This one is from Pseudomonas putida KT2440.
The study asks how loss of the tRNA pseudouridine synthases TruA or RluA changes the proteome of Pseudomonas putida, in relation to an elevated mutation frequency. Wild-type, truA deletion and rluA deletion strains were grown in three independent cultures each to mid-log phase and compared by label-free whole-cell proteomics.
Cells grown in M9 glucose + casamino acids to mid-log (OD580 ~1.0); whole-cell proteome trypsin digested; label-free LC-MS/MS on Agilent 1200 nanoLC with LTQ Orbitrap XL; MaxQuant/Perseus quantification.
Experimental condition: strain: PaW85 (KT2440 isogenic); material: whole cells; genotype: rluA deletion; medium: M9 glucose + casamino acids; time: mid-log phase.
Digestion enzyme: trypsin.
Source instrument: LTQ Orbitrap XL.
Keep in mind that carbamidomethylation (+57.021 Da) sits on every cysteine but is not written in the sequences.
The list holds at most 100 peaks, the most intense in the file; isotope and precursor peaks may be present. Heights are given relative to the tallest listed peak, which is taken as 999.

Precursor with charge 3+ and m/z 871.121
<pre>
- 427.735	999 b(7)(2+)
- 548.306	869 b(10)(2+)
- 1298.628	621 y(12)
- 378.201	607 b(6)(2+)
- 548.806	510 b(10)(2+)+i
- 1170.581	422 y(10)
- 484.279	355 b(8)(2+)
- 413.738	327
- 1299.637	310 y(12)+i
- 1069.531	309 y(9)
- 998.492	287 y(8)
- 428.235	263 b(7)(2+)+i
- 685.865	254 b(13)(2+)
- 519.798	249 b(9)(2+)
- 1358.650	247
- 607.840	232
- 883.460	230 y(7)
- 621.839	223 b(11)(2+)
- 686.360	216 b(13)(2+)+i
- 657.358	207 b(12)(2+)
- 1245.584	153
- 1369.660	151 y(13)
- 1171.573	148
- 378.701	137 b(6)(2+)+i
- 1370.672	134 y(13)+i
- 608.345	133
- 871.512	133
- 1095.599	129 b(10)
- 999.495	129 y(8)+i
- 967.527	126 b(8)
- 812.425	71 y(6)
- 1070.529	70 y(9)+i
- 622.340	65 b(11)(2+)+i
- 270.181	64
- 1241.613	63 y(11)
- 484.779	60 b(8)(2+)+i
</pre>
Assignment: RLYHGQVIAGFAGATADAFTLFER, very strong
PTMs: none
Protein: ATP-dependent protease subunit HslV (hslV, Q88D28)
Position in protein: 37-60
Species: Pseudomonas putida
Precursor neutral mass: 2610.341 Da
Residues whose order the peaks leave open: R1-Q6, F19-R24